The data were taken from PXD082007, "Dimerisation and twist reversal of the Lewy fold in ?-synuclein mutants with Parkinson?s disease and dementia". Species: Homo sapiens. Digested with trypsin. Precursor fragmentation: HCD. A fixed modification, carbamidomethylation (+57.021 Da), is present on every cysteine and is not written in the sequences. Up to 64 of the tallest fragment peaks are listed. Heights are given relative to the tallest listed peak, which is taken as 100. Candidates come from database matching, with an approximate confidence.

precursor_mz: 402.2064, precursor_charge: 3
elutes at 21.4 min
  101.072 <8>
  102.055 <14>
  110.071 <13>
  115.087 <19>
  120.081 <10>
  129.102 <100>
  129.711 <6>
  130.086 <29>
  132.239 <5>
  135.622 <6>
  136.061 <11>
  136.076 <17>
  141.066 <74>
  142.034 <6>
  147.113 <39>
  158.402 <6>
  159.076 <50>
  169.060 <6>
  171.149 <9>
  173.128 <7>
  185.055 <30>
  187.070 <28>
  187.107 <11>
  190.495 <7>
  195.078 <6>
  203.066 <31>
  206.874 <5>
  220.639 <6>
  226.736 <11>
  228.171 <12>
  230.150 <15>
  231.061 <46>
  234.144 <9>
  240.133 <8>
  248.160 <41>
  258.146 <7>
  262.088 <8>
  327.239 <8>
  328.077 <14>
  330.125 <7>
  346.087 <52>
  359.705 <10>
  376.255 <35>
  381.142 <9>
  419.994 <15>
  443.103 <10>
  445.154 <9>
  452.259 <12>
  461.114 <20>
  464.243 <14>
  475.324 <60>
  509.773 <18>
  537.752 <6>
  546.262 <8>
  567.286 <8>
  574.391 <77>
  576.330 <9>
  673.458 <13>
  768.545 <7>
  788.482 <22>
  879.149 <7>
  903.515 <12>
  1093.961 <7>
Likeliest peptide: ADDDDVVVKTK
Estimated probability: 99%
Modified residues: none
Calculated monoisotopic mass: 1203.5983 Da
Precursor error: -0.8 ppm
Matched intensity: 55%
Bond coverage: 10 of 10
Protein: Talin-2 (TLN2, Q9Y4G6)
Protein's organism: Homo sapiens
Measured neutral mass: 1203.597 Da
Order taken from the database: none
Peak annotations:
- y1-H2O, 129.10
- y5, 574.39
- y4, 475.32
- internal DDD, 346.09
- a2, 159.08
- y2, 248.16
- y1, 147.11
- y3, 376.26
- y1-NH3, 130.09
- b2, 187.07
- y7, 788.48
- internal DDDD, 461.11
- y9²⁺, 509.77
- y2-H2O, 230.15
- y6, 673.46
- y8²⁺, 452.26
- y8, 903.52
- internal DDDV, 445.15
- internal VVK, 327.24
- y10²⁺, 567.29
- b2-H2O, 169.06